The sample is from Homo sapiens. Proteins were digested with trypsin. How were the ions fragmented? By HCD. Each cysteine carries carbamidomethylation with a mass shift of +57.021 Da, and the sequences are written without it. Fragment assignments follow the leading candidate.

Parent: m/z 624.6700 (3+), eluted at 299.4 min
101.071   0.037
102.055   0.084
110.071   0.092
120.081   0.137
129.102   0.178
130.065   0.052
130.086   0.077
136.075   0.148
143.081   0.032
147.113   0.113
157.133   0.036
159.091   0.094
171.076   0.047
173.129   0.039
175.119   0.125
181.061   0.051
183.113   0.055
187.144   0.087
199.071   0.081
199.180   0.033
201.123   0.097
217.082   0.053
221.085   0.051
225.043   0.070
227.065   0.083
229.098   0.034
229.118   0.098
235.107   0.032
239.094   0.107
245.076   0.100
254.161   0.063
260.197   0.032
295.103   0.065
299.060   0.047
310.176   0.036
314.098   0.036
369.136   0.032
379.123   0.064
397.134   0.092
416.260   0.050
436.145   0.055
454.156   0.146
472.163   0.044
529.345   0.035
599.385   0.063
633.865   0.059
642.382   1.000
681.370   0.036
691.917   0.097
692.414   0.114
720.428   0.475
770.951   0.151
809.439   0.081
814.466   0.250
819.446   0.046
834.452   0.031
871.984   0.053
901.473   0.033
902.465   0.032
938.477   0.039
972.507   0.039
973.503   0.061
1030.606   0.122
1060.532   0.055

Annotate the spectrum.
175.119: y1 | 416.260: y4 | 529.345: y5 | 692.414: y6 | 1030.606: y9 | 642.382: y11^2 | 691.917: y12^2 | 720.428: y13^2 | 770.951: y14^2 | 814.466: y15^2 | 871.984: y16^2 | 245.076: b2 | 633.865: y11-NH3^2 | 227.065: b2-H2O | 314.098: b3-H2O | 472.163: b5-H2O | 102.055: a1 | 217.082: a2 | 254.161: PR internal | 101.071: immonium Q | 136.075: immonium Y

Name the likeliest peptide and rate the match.
- EDSTGVPRPQIYLAGLR	99%